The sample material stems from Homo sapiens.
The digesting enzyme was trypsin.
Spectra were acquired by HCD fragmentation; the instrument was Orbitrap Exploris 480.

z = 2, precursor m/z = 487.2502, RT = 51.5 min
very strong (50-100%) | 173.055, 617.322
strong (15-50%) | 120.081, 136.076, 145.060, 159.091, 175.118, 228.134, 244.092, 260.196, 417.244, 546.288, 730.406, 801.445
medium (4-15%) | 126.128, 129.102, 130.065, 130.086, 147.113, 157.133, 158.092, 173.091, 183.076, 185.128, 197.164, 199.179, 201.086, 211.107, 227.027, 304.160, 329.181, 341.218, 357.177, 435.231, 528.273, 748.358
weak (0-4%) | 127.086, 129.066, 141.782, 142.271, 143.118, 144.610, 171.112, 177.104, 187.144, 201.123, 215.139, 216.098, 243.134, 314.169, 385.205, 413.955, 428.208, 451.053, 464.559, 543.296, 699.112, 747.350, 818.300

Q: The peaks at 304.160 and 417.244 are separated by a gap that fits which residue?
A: That is a gap of 113.084, so it matches leucine or isoleucine (L/I) (residue mass 113.084).

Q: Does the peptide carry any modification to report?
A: Yes. Mods: carbamylation on the N-terminus.

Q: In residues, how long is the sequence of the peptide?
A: 8 residues.

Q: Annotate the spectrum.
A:
* 175.12 = y1 +R
* 304.16 = y2 +E
* 417.24 = y3 +L
* 546.29 = y4 +E
* 617.32 = y5 +A
* 730.41 = y6 +I
* 801.45 = y7 +A
* 173.06 = b1 +(carb)-E
* 244.09 = b2 +A
* 357.18 = b3 +I
* 428.21 = b4 +A
* 158.09 = y1-17
* 528.27 = y4-18
* 145.06 = a1
* 216.10 = a2
* 329.18 = a3
* 157.13 = AI-28 internal
* 173.09 = AE-28 internal
* 183.08 = AE-18 internal
* 185.13 = AI internal
* 201.09 = AE internal
* 215.14 = EL-28 internal
* 243.13 = EL internal
* 314.17 = IAE internal
* 385.21 = AIAE internal

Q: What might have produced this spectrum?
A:
1) (carb)-EAIAELER [fairly confident]

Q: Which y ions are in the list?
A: y1, y2, y3, y4, y5, y6 and y7.

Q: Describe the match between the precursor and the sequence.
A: Since the calculated m/z is 487.2511, the error works out to -1.8 ppm.